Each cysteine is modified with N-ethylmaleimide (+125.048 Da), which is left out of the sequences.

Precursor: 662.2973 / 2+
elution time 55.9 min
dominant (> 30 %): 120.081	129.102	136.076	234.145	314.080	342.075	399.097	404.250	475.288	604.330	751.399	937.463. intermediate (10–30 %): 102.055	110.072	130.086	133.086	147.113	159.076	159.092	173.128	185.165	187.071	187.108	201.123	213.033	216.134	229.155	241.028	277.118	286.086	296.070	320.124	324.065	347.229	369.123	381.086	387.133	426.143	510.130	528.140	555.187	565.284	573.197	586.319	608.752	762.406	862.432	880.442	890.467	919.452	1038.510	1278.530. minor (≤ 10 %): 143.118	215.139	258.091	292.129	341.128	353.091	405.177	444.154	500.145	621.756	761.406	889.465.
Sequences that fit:
#1 CGTGEFEAGISK (confidence 0.99)
Modifications: only the fixed ones; Calculated monoisotopic mass: 1322.5813 Da; Error: -0.9 ppm; Share of listed intensity explained: 61%; Cleavages seen: 10 of 11; Protein's organism: Caenorhabditis elegans; Peptide ends: one end was not made by the enzyme; Stretches of unproven order: C1-G2
What each peak is: [(102.055, "Imm-E"), (120.081, "Imm-F"), (129.102, "y1-H2O"), (130.086, "y1-NH3"), (147.113, "y1"), (159.076, "GT internal"), (173.128, "IS-CO internal"), (187.071, "GE internal"), (201.123, "IS internal"), (216.134, "y2-H2O"), (234.145, "y2"), (258.091, "a2"), (277.118, "EF internal"), (286.086, "b2"), (347.229, "y3"), (369.123, "b3-H2O"), (387.133, "b3"), (404.250, "y4"), (405.177, "FEAG internal"), (426.143, "b4-H2O"), (444.154, "b4"), (475.288, "y5"), (555.187, "b5-H2O"), (573.197, "b5"), (586.319, "y6-H2O"), (604.330, "y6"), (751.399, "y7"), (862.432, "y8-H2O"), (880.442, "y8"), (919.452, "y9-H2O"), (937.463, "y9"), (1038.510, "y10")]

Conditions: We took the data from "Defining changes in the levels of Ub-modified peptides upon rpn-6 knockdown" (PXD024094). This one is from Caenorhabditis elegans. Experimental condition: material: whole worms; genotype: wild type; time: day 5 of adulthood; extract: diGly (K-ε-GG) peptide enrichment; treatment: rpn-6 RNAi. Cleavage enzyme: trypsin. Fragment spectra were generated by HCD and measured on Q Exactive HF.